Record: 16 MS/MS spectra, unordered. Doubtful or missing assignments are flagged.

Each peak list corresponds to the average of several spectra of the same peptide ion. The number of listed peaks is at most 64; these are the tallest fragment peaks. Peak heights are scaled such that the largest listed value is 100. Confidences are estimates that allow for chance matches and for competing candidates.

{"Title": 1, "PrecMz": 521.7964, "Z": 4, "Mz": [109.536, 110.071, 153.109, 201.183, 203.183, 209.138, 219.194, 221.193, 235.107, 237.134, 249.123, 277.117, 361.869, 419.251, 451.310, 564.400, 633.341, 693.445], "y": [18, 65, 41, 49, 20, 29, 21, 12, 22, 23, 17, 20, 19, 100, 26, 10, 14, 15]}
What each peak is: 110.071 = Imm-H, 209.138 = internal VH-CO, 237.134 = internal VH, 249.123 = internal FE-CO, 277.117 = internal FE, 419.251 = b(1), 451.310 = y(1), 564.400 = y(2), 633.341 = b(3), 693.445 = y(3)
Best candidate: [iTRAQ8plex]-NVDFEFVHVELK[iTRAQ8plex]
Certainty: 0.90
Molecular formula: C83[13C]14H150N22[15N]2O26 | Protein: Glutathione S-transferase F6 (GSTF6, P42760) | Species: Arabidopsis thaliana

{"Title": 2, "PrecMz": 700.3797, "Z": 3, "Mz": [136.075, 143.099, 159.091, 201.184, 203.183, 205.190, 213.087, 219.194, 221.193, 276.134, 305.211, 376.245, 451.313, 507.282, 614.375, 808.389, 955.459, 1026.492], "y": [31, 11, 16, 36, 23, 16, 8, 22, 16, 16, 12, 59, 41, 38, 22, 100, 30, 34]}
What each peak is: 136.075 = Imm-Y, 159.091 = Imm-W, 276.134 = internal FQ, 305.211 = whole tag, 376.245 = b(1), 451.313 = y(1), 507.282 = b(2), 614.375 = y(2), 808.389 = b(4), 955.459 = b(5), 1026.492 = b(6)
Best candidate: [iTRAQ8plex]-AMWDFAFQALYK[iTRAQ8plex]
Certainty: 0.99
Molecular formula: C87[13C]14H147N21[15N]2O23S

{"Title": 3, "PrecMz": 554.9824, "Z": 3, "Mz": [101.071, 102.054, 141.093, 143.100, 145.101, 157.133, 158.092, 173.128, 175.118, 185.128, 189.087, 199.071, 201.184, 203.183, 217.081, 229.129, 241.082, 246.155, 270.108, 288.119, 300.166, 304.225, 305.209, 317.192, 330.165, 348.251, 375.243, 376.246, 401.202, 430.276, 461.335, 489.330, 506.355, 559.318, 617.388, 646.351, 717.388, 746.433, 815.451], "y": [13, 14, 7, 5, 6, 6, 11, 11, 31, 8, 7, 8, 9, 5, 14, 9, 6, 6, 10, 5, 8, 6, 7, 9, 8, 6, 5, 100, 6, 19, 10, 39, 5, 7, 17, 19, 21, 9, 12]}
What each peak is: 101.071 = Imm-Q, 102.054 = Imm-E, 157.133 = internal LA-CO, 158.092 = y(1)-NH3, 175.118 = y(1), 185.128 = internal LA, 189.087 = internal ES-CO, 199.071 = internal ES-H2O, 217.081 = internal ES, 229.129 = y(2)-NH3, 246.155 = y(2), 270.108 = internal ASE-H2O, 288.119 = internal ASE, 300.166 = y(3)-NH3, 305.209 = whole tag, 317.192 = y(3), 330.165 = internal ESL, 348.251 = a(1), 376.246 = b(1), 401.202 = internal ESLA, 430.276 = y(4), 461.335 = a(2), 489.330 = b(2), 559.318 = y(5), 617.388 = b(3), 646.351 = y(6), 717.388 = y(7), 746.433 = b(4), 815.451 = b(5)-H2O
Best candidate: [iTRAQ8plex]-ALQESLASELAAR
Certainty: 0.99
Molecular formula: C64[13C]7H123N20[15N]O24 | Protein: ATP synthase gamma chain 1, chloroplastic (ATPC1, Q01908) | Species: Arabidopsis thaliana

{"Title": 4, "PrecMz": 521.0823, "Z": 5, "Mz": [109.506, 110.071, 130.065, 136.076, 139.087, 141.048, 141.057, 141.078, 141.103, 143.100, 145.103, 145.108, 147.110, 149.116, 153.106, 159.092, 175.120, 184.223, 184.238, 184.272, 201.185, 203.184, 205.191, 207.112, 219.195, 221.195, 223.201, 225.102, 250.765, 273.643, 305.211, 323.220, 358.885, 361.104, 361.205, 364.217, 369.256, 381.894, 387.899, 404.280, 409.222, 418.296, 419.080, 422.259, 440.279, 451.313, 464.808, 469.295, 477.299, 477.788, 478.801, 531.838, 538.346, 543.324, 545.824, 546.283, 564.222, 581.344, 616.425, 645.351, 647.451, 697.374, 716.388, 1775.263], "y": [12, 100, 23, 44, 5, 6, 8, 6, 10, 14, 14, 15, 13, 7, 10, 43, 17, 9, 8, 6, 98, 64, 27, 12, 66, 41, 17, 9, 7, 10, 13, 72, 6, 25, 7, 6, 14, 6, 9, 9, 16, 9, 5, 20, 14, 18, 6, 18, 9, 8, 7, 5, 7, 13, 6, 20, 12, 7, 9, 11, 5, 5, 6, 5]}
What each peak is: 110.071 = Imm-H, 136.076 = Imm-Y, 159.092 = Imm-W, 175.120 = y(1), 273.643 = y(4)++, 305.211 = whole tag, 364.217 = b(4)+++, 369.256 = b(1)++, 387.899 = b(5)+++, 409.222 = y(3), 477.299 = b(3)++, 545.824 = b(4)++, 546.283 = y(4), 581.344 = b(5)++, 645.351 = y(5), 716.388 = y(6)
Best candidate: [iTRAQ8plex]-K[iTRAQ8plex]SEHAFYLDWAVHSFR
Certainty: 0.80
Competing matches: [iTRAQ8plex]-K[iTRAQ8plex]AEHSFYLDWAVHSFR (prob. 0.15)

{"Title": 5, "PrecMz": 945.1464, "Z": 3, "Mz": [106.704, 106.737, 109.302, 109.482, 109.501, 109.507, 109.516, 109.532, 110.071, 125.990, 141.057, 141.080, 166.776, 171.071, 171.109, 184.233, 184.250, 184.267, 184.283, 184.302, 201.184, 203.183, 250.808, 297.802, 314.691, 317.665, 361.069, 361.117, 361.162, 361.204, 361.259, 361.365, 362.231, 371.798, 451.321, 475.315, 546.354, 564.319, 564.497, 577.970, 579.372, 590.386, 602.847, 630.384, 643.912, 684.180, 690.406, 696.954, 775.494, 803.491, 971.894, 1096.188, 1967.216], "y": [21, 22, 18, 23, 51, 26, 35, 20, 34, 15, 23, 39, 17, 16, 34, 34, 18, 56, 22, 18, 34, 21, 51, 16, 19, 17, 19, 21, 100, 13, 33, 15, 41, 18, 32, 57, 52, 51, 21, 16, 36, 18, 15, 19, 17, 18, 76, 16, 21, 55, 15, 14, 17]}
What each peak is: 362.231 = b(1), 451.321 = y(1), 475.315 = b(2), 546.354 = b(3), 579.372 = y(3), 690.406 = b(5), 775.494 = a(6), 803.491 = b(6)
Best candidate: [iTRAQ8plex]-GLASGLNGQNSSMIDGGEFDGAK[iTRAQ8plex]
Certainty: 0.90
Molecular formula: C105[13C]14H193N33[15N]2O42S | Protein: Protochlorophyllide reductase C, chloroplastic (PORC, O48741) | Species: Arabidopsis thaliana

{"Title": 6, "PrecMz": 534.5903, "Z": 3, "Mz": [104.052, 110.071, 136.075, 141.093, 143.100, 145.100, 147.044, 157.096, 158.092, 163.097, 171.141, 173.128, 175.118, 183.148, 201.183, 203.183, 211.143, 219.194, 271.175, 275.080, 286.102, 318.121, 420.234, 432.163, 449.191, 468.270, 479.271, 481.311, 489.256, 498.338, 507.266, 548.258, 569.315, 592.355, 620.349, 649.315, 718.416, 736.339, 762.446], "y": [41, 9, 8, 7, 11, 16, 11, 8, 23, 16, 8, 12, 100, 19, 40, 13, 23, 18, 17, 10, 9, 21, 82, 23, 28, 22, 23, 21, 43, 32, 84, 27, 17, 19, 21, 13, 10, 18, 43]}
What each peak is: 104.052 = Imm-M, 158.092 = y(1)-NH3, 175.118 = y(1), 275.080 = internal NC[Carbamidomethyl], 318.121 = y(2)-NH3, 420.234 = b(1), 432.163 = y(3)-NH3, 449.191 = y(3), 479.271 = a(2), 489.256 = b(2)-H2O, 507.266 = b(2), 548.258 = y(4), 592.355 = a(3), 620.349 = b(3), 649.315 = y(5), 736.339 = y(6)
Best candidate: [iTRAQ8plex]-DSIMDSTVNC[Carbamidomethyl]R
Certainty: 0.99
Molecular formula: C56[13C]7H108N19[15N]O24S2 | Protein: Aminomethyltransferase, mitochondrial (GDCST, O65396) | Species: Arabidopsis thaliana

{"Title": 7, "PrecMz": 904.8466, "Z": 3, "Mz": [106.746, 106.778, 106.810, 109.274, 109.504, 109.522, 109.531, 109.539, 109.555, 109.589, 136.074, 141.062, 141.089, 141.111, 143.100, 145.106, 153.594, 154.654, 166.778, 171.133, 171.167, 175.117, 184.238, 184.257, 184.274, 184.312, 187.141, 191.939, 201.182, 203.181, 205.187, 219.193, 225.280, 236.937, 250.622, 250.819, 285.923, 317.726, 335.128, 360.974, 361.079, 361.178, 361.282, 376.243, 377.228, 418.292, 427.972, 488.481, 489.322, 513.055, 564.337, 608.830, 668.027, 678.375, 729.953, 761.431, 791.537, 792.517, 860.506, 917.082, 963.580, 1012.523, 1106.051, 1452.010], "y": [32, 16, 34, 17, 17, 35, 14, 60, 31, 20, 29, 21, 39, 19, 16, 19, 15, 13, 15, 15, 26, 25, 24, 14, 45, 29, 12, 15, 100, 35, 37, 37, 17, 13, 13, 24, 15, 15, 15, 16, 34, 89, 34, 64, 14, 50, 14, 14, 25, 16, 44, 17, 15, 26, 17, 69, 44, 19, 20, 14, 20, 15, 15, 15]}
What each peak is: 136.074 = Imm-Y, 175.117 = y(1), 376.243 = b(1), 489.322 = b(2), 761.431 = b(5), 791.537 = y(4), 860.506 = b(6), 963.580 = y(6)
Best candidate: [iTRAQ8plex]-ALSNAVGNLGLNSAYGDALK[iTRAQ8plex]R
Certainty: 0.90
Molecular formula: C104[13C]14H198N34[15N]2O36 | Protein: Alpha-glucan phosphorylase 1 (PHS1, Q9LIB2) | Species: Arabidopsis thaliana

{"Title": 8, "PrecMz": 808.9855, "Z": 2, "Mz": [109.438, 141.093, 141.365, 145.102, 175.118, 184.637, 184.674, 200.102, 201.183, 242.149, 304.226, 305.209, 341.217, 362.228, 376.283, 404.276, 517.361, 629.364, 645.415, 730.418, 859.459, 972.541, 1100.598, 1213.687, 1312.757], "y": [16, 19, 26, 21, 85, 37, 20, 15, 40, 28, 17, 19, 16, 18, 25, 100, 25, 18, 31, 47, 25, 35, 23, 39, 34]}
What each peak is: 175.118 = y(1), 200.102 = internal AAG, 242.149 = internal LQ, 305.209 = whole tag, 376.283 = a(1), 404.276 = b(1), 517.361 = b(2), 629.364 = y(7), 645.415 = b(3), 730.418 = y(8), 859.459 = y(9), 972.541 = y(10), 1100.598 = y(11), 1213.687 = y(12), 1312.757 = b(11)-NH3
Best candidate: [iTRAQ8plex]-VLQLETAAGAAIR
Certainty: 0.99
Molecular formula: C64[13C]7H125N20[15N]O21

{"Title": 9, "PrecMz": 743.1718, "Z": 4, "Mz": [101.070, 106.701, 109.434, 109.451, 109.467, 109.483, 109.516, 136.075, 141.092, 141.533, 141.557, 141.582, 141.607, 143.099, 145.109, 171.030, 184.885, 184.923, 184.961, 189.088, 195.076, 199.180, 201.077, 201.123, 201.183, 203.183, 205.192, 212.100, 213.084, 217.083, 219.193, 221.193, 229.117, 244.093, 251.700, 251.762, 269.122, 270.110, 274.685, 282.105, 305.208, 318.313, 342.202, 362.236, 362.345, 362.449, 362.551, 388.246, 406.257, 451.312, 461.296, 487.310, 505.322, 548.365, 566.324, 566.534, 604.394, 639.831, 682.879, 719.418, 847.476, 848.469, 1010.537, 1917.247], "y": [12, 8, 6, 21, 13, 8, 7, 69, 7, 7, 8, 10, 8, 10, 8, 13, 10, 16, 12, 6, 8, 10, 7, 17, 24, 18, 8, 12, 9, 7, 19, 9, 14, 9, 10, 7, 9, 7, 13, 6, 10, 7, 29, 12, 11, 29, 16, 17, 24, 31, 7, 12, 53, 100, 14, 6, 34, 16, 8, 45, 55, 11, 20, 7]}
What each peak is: 101.070 = Imm-Q, 136.075 = Imm-Y, 189.088 = internal SE-CO, 201.123 = internal LS, 217.083 = internal SE, 229.117 = internal LD, 244.093 = internal DQ, 274.685 = y(2)++, 305.208 = whole tag, 342.202 = internal ILD, 406.257 = b(1), 451.312 = y(1), 487.310 = b(2)-H2O, 505.322 = b(2), 548.365 = y(2), 604.394 = b(3), 719.418 = b(4), 847.476 = b(5), 848.469 = b(5) isotope, 1010.537 = b(6)
Best candidate: [iTRAQ8plex]-TVVDQYGQTILDLLLSETQPK[iTRAQ8plex]
Certainty: 0.90
Molecular formula: C119[13C]14H221N31[15N]2O42 | Protein: Aspartic proteinase A1 (APA1, O65390) | Species: Arabidopsis thaliana

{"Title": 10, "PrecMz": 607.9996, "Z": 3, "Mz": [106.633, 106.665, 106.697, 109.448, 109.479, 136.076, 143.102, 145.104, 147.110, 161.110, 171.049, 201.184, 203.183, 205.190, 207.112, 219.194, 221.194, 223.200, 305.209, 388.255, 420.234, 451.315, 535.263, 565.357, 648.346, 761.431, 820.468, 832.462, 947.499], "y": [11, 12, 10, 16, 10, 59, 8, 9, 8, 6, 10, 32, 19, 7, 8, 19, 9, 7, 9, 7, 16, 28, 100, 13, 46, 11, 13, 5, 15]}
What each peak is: 136.076 = Imm-Y, 305.209 = whole tag, 420.234 = b(1), 451.315 = y(1), 535.263 = b(2), 565.357 = y(2), 648.346 = b(3), 761.431 = b(4), 832.462 = b(5), 947.499 = b(6)
Best candidate: [iTRAQ8plex]-DDILADFYNK[iTRAQ8plex]
Certainty: 0.99
Molecular formula: C69[13C]14H128N18[15N]2O25 | Protein: Puromycin-sensitive aminopeptidase (MPA1, Q8H0S9) | Species: Arabidopsis thaliana

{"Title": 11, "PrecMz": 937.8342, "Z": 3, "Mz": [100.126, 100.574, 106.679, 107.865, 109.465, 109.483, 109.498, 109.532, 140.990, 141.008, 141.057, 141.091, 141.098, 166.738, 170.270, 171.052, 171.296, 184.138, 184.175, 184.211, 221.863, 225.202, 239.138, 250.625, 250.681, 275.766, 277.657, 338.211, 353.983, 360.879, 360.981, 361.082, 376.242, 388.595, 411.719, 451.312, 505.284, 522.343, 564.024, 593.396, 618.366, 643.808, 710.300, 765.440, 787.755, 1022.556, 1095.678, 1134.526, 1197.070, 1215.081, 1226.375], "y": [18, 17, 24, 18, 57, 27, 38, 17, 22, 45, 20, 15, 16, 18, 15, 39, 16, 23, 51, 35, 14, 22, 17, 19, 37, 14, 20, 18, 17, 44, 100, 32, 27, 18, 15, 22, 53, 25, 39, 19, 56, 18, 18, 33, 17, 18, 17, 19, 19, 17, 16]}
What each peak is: 376.242 = b(1), 451.312 = y(1), 505.284 = b(2), 522.343 = y(2), 593.396 = y(3), 618.366 = b(3), 765.440 = b(4)
Best candidate: [iTRAQ8plex]-AELFTSSIGGLSMNDFIMAAK[iTRAQ8plex]
Certainty: 0.90
Molecular formula: C111[13C]14H203N29[15N]2O37S2 | Protein: Probable pterin-4-alpha-carbinolamine dehydratase, chloroplastic (ATP1, Q9LU63) | Species: Arabidopsis thaliana

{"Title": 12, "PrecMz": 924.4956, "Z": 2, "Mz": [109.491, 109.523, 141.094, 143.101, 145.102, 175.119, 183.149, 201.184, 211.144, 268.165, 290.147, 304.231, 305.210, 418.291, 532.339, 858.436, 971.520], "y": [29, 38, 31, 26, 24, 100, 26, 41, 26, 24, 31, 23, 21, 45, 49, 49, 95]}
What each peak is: 175.119 = y(1), 183.149 = internal LP-CO, 211.144 = internal LP, 268.165 = internal PLG, 290.147 = y(2), 305.210 = whole tag, 418.291 = b(1), 532.339 = b(2), 858.436 = y(8), 971.520 = y(9)
Best candidate: [iTRAQ8plex]-INMVDLPLGATEDR
Certainty: 0.90
Molecular formula: C72[13C]7H134N21[15N]O26S

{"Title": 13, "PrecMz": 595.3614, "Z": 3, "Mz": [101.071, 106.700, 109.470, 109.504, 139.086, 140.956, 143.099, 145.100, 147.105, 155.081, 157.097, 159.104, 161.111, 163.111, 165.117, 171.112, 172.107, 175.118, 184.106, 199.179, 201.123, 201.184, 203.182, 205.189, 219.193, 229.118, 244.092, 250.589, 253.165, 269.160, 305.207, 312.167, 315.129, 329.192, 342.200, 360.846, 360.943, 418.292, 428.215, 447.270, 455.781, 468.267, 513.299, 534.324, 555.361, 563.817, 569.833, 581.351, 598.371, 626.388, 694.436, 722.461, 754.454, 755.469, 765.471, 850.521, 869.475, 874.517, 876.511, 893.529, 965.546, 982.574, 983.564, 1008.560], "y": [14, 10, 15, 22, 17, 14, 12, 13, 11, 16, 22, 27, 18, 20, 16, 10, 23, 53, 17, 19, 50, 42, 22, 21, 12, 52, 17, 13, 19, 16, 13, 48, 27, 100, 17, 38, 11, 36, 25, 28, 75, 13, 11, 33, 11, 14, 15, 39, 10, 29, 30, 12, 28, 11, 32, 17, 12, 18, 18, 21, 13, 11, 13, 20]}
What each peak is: 101.071 = Imm-Q, 175.118 = y(1), 305.207 = whole tag, 312.167 = y(3)-NH3, 315.129 = internal DQA, 329.192 = y(3), 342.200 = internal DIL, 418.292 = b(1), 428.215 = internal LDQA, 447.270 = y(8)-NH3++, 455.781 = y(8)++, 468.267 = y(4)-NH3, 513.299 = y(9)++, 569.833 = y(10)++, 581.351 = y(5)-NH3, 598.371 = y(5), 626.388 = y(11)++, 694.436 = y(6)-NH3, 765.471 = y(7)-NH3, 874.517 = b(5), 893.529 = y(8)-NH3, 1008.560 = y(9)-NH3
Best candidate: [iTRAQ8plex]-IDILDQALLRPGR
Certainty: 0.99
Molecular formula: C72[13C]7H138N23[15N]O22

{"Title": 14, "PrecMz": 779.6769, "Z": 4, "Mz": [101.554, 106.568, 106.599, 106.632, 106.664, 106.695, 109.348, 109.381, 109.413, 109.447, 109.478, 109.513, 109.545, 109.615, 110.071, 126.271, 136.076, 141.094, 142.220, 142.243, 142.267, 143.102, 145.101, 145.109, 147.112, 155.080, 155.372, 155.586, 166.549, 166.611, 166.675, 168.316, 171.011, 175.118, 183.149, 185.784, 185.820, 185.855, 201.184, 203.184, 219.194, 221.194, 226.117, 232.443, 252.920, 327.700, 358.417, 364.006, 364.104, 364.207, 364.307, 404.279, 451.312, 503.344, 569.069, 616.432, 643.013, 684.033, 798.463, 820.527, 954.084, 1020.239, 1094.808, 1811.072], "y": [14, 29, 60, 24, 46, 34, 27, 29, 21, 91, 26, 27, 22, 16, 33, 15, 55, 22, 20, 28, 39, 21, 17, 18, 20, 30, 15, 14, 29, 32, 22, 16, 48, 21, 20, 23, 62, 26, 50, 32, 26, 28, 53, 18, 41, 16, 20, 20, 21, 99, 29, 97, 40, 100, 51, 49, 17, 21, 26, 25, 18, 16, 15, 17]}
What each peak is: 110.071 = Imm-H, 136.076 = Imm-Y, 226.117 = internal PGA, 404.279 = b(1), 451.312 = y(1), 503.344 = b(2), 616.432 = b(3), 798.463 = y(4), 820.527 = b(5)
Best candidate: [iTRAQ8plex]-VVIFGLPGAYTGVC[Carbamidomethyl]SQQHVPSYK[iTRAQ8plex]
Certainty: 0.90
Molecular formula: C129[13C]14H223N35[15N]2O38S | Protein: Peroxiredoxin-2F, mitochondrial (PRXIIF, Q9M7T0) | Species: Arabidopsis thaliana

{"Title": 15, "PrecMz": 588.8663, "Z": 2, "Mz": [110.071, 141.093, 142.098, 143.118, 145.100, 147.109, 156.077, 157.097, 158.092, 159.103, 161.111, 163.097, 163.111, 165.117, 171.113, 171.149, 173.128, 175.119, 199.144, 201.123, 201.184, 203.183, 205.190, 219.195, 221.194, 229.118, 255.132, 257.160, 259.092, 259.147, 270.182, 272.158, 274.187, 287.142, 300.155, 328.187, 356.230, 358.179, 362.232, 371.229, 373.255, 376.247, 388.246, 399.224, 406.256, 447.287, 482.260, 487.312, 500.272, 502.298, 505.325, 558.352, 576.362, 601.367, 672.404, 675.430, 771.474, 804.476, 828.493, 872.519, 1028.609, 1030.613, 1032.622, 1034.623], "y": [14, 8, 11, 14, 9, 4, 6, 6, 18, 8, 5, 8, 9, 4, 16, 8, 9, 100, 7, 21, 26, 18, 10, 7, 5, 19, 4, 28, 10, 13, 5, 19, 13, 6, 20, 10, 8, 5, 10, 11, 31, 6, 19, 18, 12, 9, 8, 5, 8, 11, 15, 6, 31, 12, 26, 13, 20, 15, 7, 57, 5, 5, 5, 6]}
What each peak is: 143.118 = internal VA-CO, 158.092 = y(1)-NH3, 171.113 = internal VA, 171.149 = internal VV-CO, 175.119 = y(1), 199.144 = internal VV, 201.123 = internal VE-CO, 229.118 = internal VE, 257.160 = y(2)-NH3, 270.182 = internal VAV, 274.187 = y(2), 300.155 = internal AVE, 328.187 = internal VEV, 356.230 = y(3)-NH3, 373.255 = y(3), 399.224 = internal VAVE, 406.256 = b(1), 487.312 = b(2)-H2O, 502.298 = y(4), 505.325 = b(2), 558.352 = b(3)-H2O, 576.362 = b(3), 601.367 = y(5), 672.404 = y(6), 675.430 = b(4), 771.474 = y(7), 804.476 = b(5)
Best candidate: [iTRAQ8plex]-TVAVEVVR
Certainty: 0.99
Molecular formula: C45[13C]7H93N14[15N]O15 | Protein: Small ribosomal subunit protein uS17c (RPS17, P16180) | Species: Arabidopsis thaliana

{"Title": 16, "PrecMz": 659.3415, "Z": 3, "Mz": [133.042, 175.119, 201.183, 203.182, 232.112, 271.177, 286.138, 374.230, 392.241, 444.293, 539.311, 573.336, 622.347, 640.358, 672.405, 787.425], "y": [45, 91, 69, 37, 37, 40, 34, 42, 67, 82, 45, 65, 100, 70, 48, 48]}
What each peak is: 133.042 = Imm-C(cam), 175.119 = y(1), 271.177 = y(2)-NH3, 286.138 = internal VEG, 392.241 = b(1), 444.293 = y(4), 539.311 = b(2), 573.336 = y(5), 622.347 = b(3)-H2O, 640.358 = b(3), 672.405 = y(6), 787.425 = b(4)
Best candidate: [iTRAQ8plex]-SFTFIDEC[Carbamidomethyl]VEGVLR
Certainty: 0.99
Molecular formula: C81[13C]7H138N21[15N]O27S | Protein: GDP-mannose 3,5-epimerase (At5g28840, Q93VR3) | Species: Arabidopsis thaliana

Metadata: Biological source: Arabidopsis thaliana. Fragmentation was done with HCD.